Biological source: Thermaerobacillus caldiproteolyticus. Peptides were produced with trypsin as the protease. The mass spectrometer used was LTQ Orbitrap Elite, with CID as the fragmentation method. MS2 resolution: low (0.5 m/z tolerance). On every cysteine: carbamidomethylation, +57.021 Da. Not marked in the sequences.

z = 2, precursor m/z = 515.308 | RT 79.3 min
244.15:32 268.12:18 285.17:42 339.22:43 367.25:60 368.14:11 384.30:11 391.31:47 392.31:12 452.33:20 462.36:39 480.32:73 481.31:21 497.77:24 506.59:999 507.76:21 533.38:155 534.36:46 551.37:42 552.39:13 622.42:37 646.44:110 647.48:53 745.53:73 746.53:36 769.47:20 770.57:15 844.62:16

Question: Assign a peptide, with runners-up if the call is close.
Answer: {"QGVVLAAFPK": "99%"}

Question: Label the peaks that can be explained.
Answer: 244.15 (y2); 285.17 (b3); 367.25 (b4-NH3); 368.14 (b4-NH3 iso1); 384.30 (b4); 391.31 (y3); 392.31 (y3 iso1); 462.36 (y4); 480.32 (b5-NH3); 481.31 (b5-NH3 iso1); 506.59 (precursor-H2O 2+); 533.38 (y5); 534.36 (y5 iso1); 551.37 (b6-NH3); 552.39 (b6-NH3 iso1); 622.42 (b7-NH3); 646.44 (y6); 647.48 (y6 iso1); 745.53 (y7); 746.53 (y7 iso1); 769.47 (b8-NH3)

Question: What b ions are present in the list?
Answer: b3 and b4.

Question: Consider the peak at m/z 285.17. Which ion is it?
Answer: The ion b3 gives the peak at m/z 285.17; it corresponds to the first 3 residues (QGV), charge 1+.

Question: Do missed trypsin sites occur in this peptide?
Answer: The peptide contains none.

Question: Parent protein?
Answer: Large ribosomal subunit protein uL24 (rplX, A0A7V9Z9W8), residues 20 to 29.